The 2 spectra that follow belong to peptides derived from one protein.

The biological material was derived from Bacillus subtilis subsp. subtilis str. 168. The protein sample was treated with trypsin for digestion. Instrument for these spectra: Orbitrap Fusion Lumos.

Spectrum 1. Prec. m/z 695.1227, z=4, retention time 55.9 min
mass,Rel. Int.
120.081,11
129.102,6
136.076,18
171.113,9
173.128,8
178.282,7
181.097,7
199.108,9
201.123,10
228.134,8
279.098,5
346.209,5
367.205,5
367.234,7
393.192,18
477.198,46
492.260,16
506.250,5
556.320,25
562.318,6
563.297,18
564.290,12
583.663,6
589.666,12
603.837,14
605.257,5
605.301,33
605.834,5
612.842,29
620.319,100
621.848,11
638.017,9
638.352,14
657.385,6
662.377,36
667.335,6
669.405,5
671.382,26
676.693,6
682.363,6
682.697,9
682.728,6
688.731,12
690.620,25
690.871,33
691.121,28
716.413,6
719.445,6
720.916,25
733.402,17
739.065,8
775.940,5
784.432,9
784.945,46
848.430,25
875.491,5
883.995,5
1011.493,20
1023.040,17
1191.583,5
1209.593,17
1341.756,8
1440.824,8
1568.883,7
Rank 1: LSLM(ox)VRPQLSTVVQPTYDIGAVAM(ox)R - 99%
Fragment ions: immonium Y 136.08, int. IG 171.11, a2 173.13, int. PT-H2O 181.10, int. PT 199.11, b2 201.12, int. VQ 228.13, int. YD 279.10, y7++ 367.21, y3 393.19, int. PTYD 477.20, y4 492.26, y9++ 506.25, y6-CH4SO 556.32, b10-H2O++ 562.32, y5 563.30, y11++ 605.30, b11-H2O++ 612.84, y6 620.32, b11++ 621.85, b12-H2O++ 662.38, y7-CH4SO 669.41, b12++ 671.38, precursor-H2O++++ 690.62, precursor-NH3++++ 690.87, precursor-NH3++++ isotope 691.12, b6 716.41, b13++ 720.92, y7 733.40, b14-H2O++ 775.94, y8-CH4SO 784.43, b14++ 784.95, y8 848.43, b16++ 884.00, y9 1011.49, b18++ 1023.04, y11-H2O 1191.58, y11 1209.59, b12 1341.76, b13 1440.82, b14 1568.88

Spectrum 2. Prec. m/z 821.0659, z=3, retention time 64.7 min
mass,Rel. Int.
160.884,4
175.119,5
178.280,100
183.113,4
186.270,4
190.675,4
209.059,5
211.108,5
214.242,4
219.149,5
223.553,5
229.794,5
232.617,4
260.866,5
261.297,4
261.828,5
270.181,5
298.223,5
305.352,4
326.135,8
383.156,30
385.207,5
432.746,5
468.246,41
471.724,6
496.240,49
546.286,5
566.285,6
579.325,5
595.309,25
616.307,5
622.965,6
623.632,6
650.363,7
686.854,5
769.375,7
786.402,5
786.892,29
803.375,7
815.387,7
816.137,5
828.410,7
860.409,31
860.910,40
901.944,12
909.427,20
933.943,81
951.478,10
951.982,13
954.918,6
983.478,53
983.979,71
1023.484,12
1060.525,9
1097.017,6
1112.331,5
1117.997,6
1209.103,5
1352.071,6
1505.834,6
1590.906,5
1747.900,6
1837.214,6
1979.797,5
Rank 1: (pyro)-QVDGIVFM(ox)GGNITDEHVAEFKR - 99%
Fragment ions: y1 175.12, a2 183.11, b2 211.11, int. GIV 270.18, b3 326.14, b4 383.16, int. VDGI 385.21, a5 468.25, b5 496.24, y4 579.33, b6 595.31, y10++ 616.31, y5 650.36, y14++ 786.89, precursor-NH3+++ 815.39, y15-CH4SO++ 828.41, y15++ 860.41, y15++ isotope 860.91, y16-CH4SO++ 901.94, y16++ 933.94, y17-CH4SO++ 951.48, y17-CH4SO++ isotope 951.98, y17++ 983.48, y17++ isotope 983.98

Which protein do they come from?
Catabolite control protein A (ccpA, P25144).

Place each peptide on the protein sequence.
QVDGIVFMGGNITDEHVAEFKR (117-138), LSLMVRPQLSTVVQPTYDIGAVAMR (280-304).

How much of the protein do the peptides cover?
That is 47 of 334 residues, so 14%.